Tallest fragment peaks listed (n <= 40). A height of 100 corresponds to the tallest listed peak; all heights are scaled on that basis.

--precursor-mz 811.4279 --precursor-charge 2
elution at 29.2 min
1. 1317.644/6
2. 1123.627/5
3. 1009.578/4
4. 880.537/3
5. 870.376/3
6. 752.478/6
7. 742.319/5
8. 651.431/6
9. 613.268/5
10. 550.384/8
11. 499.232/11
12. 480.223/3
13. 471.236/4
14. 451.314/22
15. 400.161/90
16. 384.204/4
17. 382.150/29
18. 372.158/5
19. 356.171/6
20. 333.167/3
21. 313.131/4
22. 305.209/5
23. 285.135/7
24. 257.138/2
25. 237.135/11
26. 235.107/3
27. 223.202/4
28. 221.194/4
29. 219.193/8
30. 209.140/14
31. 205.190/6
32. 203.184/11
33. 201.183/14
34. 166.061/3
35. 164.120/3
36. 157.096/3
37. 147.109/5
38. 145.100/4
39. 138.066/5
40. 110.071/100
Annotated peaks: 110.071 is imm(H); 400.161 is b3; 382.150 is b3-H2O; 451.314 is y1; 209.140 is int. HV-CO; 499.232 is b4; 237.135 is int. HV; 550.384 is y2; 285.135 is int. FH; 651.431 is y3; 752.478 is y4; 1123.627 is y7; 305.209 is intact tag; 742.319 is b6; 613.268 is b5; 1009.578 is y6; 471.236 is a4; 384.204 is int. FHV; 880.537 is y5; 235.107 is a2; 870.376 is b7; 257.138 is int. FH-CO
Call: DFHVNEQTTVK[iTRAQ8plex]
Certainty: almost certain, 99%
Calculated mass: 1620.8414 Da
Error: -0.1 ppm
Backbone bonds with an ion: 8 of 10
Measured neutral mass: 1620.841 Da
Stretches of unproven order: D1-H3

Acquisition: Sample source (organism): Capra hircus. The study compares ovarian protein abundance between prepubertal and pubertal goats of an indigenous breed to find proteins linked to puberty onset. Left ovaries from three prepubertal and three pubertal goats were labelled with iTRAQ, pooled and analysed together by LC-MS/MS. Experimental condition: strain: Anhui white goat; material: ovary; itraq mix: prepubertal and pubertal ovaries. Digested with trypsin. These spectra were measured on Q Exactive HF.